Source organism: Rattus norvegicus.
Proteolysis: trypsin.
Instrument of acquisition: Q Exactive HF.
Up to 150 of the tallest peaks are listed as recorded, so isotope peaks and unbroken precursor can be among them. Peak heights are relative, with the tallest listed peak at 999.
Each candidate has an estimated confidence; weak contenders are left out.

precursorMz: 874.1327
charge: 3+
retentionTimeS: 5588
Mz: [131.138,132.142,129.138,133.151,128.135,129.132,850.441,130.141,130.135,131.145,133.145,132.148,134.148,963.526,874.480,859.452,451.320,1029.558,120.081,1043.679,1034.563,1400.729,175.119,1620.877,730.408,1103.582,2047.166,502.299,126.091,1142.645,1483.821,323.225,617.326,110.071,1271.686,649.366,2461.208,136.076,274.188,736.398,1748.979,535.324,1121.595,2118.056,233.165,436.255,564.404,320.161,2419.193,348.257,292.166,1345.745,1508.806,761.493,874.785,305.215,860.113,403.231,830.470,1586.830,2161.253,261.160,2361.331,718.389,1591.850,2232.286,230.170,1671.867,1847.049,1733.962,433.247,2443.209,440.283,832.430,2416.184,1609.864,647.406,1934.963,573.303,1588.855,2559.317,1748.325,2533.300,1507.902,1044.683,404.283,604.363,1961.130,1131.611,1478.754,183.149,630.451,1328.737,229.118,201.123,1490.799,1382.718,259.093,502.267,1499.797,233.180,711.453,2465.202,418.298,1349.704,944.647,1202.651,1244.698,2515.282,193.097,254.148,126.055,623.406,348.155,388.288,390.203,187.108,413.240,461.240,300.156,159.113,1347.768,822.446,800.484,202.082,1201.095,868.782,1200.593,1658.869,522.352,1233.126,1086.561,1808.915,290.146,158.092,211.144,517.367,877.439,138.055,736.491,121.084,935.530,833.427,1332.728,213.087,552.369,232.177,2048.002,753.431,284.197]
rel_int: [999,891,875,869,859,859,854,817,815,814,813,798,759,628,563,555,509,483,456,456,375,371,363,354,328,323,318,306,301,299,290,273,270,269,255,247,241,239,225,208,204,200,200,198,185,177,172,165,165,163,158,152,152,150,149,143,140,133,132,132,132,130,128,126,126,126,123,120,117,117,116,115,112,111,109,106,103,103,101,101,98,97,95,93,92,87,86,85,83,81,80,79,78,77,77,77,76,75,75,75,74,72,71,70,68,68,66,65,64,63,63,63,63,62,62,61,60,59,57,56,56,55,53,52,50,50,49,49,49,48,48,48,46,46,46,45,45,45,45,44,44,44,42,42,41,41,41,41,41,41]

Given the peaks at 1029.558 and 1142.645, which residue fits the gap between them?
Spacing 113.087 -> leucine or isoleucine (L/I), residue mass 113.084.

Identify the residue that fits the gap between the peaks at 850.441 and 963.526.
The gap amounts to 113.085; the matching residue is leucine or isoleucine (L/I) at residue mass 113.084.

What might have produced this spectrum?
[TMTpro]-MVNSNLASVEELK[Acetyl]EIDVEVR
Certainty: 90%

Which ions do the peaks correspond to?
126.091 immonium K(ac)-NH3, 128.135 tag reporter, 129.132 tag reporter, 129.138 tag reporter, 130.135 tag reporter, 130.141 tag reporter, 131.138 tag reporter, 131.145 tag reporter, 132.142 tag reporter, 132.148 tag reporter, 133.145 tag reporter, 133.151 tag reporter, 134.148 tag reporter, 158.092 y1-NH3, 159.113 internal-SV-CO, 175.119 y1, 187.108 internal-SV, 201.123 internal-VE-CO, 202.082 internal-NS, 229.118 internal-VE, 259.093 internal-EE, 274.188 y2, 284.197 internal-LK[Acetyl], 300.156 internal-K[Acetyl]E, 305.215 intact tag, 403.231 y3, 413.240 internal-ELK[Acetyl], 436.255 b1, 502.299 y4, 535.324 b2, 617.326 y5, 649.366 b3, 718.389 b4-H2O, 730.408 y6, 736.398 b4, 822.446 a5, 832.430 b5-H2O, 833.427 b5-H2O isotope, 850.441 b5, 859.452 y7, 935.530 a6, 963.526 b6, 1029.558 y8, 1034.563 b7, 1103.582 b8-H2O, 1121.595 b8, 1142.645 y9, 1202.651 b9-H2O, 1271.686 y10, 1349.704 b10, 1382.718 y11-H2O, 1400.729 y11, 1478.754 b11, 1499.797 y12, 1586.830 y13

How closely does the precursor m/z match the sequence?
The calculated m/z is 874.1323, so the error is +0.5 ppm.

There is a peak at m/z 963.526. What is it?
The peak at m/z 963.526 is assigned to b6, which represents the first 6 residues (MVNSNL), charge 1+.

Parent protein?
Pyruvate dehydrogenase E1 component subunit alpha, somatic form, mitochondrial (Pdha1, P26284), residues 324 to 343; it is shared, with other genes numbering 1.

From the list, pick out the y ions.
y1, y2, y3, y4, y5, y6, y7, y8, y9, y10, y11, y12 and y13.